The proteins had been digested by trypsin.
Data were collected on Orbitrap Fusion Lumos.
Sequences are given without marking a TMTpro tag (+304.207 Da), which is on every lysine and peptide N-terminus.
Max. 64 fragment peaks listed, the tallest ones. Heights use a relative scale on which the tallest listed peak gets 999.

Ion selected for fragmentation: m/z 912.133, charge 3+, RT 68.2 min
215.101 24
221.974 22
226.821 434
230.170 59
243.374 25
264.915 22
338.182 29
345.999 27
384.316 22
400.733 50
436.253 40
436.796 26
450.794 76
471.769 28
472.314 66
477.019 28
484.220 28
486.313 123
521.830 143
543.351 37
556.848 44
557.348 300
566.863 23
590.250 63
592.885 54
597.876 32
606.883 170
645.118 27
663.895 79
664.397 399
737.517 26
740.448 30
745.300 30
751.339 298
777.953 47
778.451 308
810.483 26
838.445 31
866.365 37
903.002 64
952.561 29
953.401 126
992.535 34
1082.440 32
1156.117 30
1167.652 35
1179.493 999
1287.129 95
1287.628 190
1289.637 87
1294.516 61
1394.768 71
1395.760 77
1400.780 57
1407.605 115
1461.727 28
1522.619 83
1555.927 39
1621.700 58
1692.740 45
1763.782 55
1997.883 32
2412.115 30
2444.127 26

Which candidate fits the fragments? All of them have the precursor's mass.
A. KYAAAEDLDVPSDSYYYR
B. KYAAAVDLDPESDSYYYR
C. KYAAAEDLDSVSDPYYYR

B

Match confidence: high
Fragment matches: int. VD (215.10), y2 (338.18), b2^2 (450.79), y3-NH3 (484.22), b3^2 (486.31), b4^2 (521.83), b5^2 (557.35), y9^2 (590.25), b6-H2O^2 (597.88), b6^2 (606.88), b7^2 (664.40), b1 (737.52), y5 (751.34), b9^2 (778.45), y6 (866.37), y7 (953.40), b13^2 (992.54), y8 (1082.44), y9 (1179.49), y10 (1294.52), y11 (1407.61), y12 (1522.62), y13 (1621.70), y14 (1692.74), y15 (1763.78), y17 (1997.88)